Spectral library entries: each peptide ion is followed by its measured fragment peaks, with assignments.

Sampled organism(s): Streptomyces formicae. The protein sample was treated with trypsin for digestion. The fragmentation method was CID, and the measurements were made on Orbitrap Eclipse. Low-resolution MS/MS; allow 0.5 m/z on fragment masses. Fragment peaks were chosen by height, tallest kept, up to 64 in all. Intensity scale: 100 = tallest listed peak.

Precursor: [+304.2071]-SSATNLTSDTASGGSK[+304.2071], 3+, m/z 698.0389
(450.29, 3)
(451.35, 51) = y1
(452.29, 5) = y1 13C
(490.27, 8)
(502.37, 3)
(524.83, 5)
(538.36, 25) = y2
(539.19, 3) = y2 13C
(577.34, 4)
(595.36, 34) = y3
(596.23, 3) = y3 13C
(619.82, 3)
(632.85, 11) = b10-H2O^2
(633.31, 4)
(634.40, 10) = y4-H2O
(635.34, 3) = y4-H2O 13C
(641.18, 3)
(641.92, 30) = b10^2
(642.50, 5)
(644.35, 3)
(645.35, 4)
(651.38, 5) = b4
(652.44, 35) = y4
(653.48, 6) = y4 13C
(654.64, 3)
(655.42, 5)
(659.30, 4)
(663.23, 9)
(667.80, 4)
(668.35, 100) = b11-H2O^2
(668.95, 34)
(677.50, 38) = b11^2
(680.18, 25)
(686.22, 58)
(688.77, 3)
(689.19, 3)
(711.80, 7)
(712.32, 5)
(716.04, 2)
(720.83, 19) = b12^2
(721.41, 26)
(731.39, 6)
(739.48, 42) = y5
(740.53, 34)
(749.35, 4)
(768.85, 6)
(769.34, 3)
(777.83, 23) = b14^2
(778.37, 17)
(792.42, 3)
(798.75, 2)
(807.38, 8)
(807.84, 5)
(810.47, 6) = y6
(812.30, 8)
(812.78, 6)
(821.45, 44) = b15^2
(822.04, 22)
(878.53, 11) = b6
(979.56, 7) = b7
(980.52, 2) = b7 13C
(1052.52, 4)
(1066.51, 3) = b8
(1181.61, 4) = b9
ID confidence: 99%

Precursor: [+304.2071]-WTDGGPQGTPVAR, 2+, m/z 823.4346
(305.20, 2)
(395.26, 2)
(425.34, 3) = y4-NH3
(431.26, 3)
(442.31, 7) = y4
(463.37, 7) = a1
(491.34, 14) = b1
(592.35, 5) = b2
(600.38, 6) = y6
(689.37, 2) = b3-H2O
(706.92, 3)
(707.39, 74) = b3
(708.35, 5) = b3 13C
(764.33, 3) = b4
(770.84, 2)
(786.70, 2)
(787.16, 2)
(788.21, 2)
(788.63, 3)
(791.60, 3)
(792.60, 2)
(793.50, 6) = a5
(796.18, 2)
(797.08, 2)
(797.52, 2)
(801.52, 22)
(802.38, 5)
(805.53, 25)
(808.48, 3) = y8-NH3
(811.47, 4)
(814.43, 20) = p-H2O^2
(814.92, 6)
(841.39, 2)
(841.92, 2)
(882.49, 3) = y9
(921.44, 3) = y10-H2O
(939.52, 100) = y10
(940.47, 13) = y10 13C
(1046.52, 6) = b7
(1054.53, 8) = y11
(1103.57, 3) = b8
(1155.61, 32) = y12
(1156.62, 5) = y12 13C
(1160.57, 2)
(1186.65, 5) = b9-H2O
(1204.62, 15) = b9
(1205.86, 2)
(1341.66, 6)
(1400.68, 2) = b11
(1413.68, 5)
(1416.76, 4)
(1467.65, 5)
(1471.77, 8) = b12
(1472.77, 3) = b12 13C
(1484.79, 11)
(1485.78, 51)
(1486.74, 14)
(1487.76, 6)
(1488.75, 18)
(1489.75, 12)
(1490.74, 11)
(1491.75, 25)
(1492.73, 2)
(1514.72, 2)
ID confidence: 99%

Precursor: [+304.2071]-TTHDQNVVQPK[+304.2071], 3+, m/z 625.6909
(329.71, 3)
(330.20, 2)
(444.25, 5) = b5^2
(444.78, 3)
(451.30, 5) = y1
(501.26, 11) = b6^2
(501.90, 18)
(528.15, 2)
(536.76, 7)
(537.29, 10)
(537.91, 5)
(548.40, 75) = y2
(549.35, 28) = y2 13C
(550.79, 59) = b7^2
(551.33, 53)
(551.84, 10)
(555.27, 11)
(555.83, 19)
(573.33, 6)
(577.53, 2)
(582.32, 8)
(584.04, 3)
(586.11, 3)
(586.74, 6)
(590.14, 8)
(590.68, 7)
(591.04, 9)
(592.35, 3)
(594.30, 2)
(595.08, 3)
(598.95, 3)
(599.60, 5)
(600.30, 34)
(600.81, 44) = b8^2
(601.38, 14)
(603.81, 2)
(605.05, 3)
(605.43, 3)
(607.68, 13)
(608.07, 12)
(608.54, 8)
(609.02, 3)
(609.34, 3)
(614.09, 4)
(614.78, 2)
(617.17, 16)
(643.81, 8)
(650.97, 3)
(655.87, 2)
(656.31, 3)
(658.37, 5)
(659.39, 10) = y3-NH3
(660.39, 4) = y3-NH3 13C
(664.30, 36) = b9^2
(664.93, 100)
(665.95, 2)
(676.49, 19) = y3
(677.48, 9) = y3 13C
(759.40, 3) = b4
(775.54, 19) = y4
(776.55, 14)
(1091.63, 3)
(1093.56, 3)
(1199.68, 2) = b8
ID confidence: 99%